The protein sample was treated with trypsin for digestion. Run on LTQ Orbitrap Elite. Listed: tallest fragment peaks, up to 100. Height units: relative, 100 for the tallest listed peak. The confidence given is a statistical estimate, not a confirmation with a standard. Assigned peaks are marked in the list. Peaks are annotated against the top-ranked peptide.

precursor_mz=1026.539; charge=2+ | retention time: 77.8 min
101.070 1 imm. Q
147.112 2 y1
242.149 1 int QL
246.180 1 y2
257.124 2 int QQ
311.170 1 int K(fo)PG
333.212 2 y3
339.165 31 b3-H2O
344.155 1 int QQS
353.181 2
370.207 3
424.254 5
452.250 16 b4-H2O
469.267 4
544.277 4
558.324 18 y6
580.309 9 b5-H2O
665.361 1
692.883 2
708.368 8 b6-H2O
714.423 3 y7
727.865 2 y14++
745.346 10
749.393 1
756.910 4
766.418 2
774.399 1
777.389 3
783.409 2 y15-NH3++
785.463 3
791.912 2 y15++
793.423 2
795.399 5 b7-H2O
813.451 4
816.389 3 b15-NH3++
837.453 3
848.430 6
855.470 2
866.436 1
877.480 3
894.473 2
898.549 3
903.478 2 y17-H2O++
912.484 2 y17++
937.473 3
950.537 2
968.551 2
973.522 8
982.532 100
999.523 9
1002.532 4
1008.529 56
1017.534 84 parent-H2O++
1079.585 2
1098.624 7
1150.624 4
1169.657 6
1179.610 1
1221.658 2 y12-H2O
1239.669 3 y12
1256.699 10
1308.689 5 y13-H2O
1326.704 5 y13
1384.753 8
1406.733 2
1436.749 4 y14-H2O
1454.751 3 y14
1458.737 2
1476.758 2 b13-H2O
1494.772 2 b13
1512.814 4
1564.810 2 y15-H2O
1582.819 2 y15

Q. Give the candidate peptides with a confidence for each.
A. EVQLQQSGPELEK(fo)PGASVK - strong

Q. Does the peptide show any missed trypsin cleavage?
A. None.

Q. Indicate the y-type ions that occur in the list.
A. y1, y2, y3, y6, y7, y12, y13, y14, y15 and y17.

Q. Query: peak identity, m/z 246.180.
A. The peak at m/z 246.180 is assigned to y2, which represents the last 2 residues (VK), charge 1+.

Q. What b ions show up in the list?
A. b13.